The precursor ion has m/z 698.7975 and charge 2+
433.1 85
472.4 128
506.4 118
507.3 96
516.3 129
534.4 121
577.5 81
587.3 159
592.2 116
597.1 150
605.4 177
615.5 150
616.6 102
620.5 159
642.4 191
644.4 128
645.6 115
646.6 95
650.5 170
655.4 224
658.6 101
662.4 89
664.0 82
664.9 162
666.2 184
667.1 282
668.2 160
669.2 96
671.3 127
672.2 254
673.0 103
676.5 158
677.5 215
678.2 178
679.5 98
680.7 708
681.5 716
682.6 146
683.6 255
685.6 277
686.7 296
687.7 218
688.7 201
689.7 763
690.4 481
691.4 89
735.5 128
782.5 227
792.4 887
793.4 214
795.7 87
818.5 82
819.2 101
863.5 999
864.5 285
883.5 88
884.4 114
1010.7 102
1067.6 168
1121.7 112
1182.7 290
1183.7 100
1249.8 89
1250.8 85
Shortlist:
* LTDGFAGDDNDEK: almost certain, 99%
Elemental formula: C57H85N15O26 | Intensity explained: 37% | Bonds covered: 6 of 12 | Order taken from the database: G4-F5, D8-K13
Explained peaks: 506.4 = a5, 516.3 = b5-H2O, 534.4 = b5, 587.3 = b6-H2O, 605.4 = b6, 642.4 = y12²⁺, 644.4 = b7-H2O, 662.4 = b7, 689.7 = prec-H2O²⁺, 735.5 = y6, 792.4 = y7, 793.4 = y7 M+1, 863.5 = y8, 864.5 = y8 M+1, 1067.6 = y10, 1182.7 = y11, 1183.7 = y11 M+1

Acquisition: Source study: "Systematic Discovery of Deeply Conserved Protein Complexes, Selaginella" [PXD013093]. The origin of the sample is Selaginella moellendorffii. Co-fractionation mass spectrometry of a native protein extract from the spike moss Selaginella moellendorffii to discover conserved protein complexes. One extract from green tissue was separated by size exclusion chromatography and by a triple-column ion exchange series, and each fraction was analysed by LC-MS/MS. Experimental condition: run type: fraction series; material: green tissue; extract: native protein extract, size exclusion chromatography; fraction: SEC fraction 05. Peptides were generated by digestion with trypsin. Source instrument: Orbitrap Fusion Lumos. MS2 resolution: low (0.5 m/z tolerance).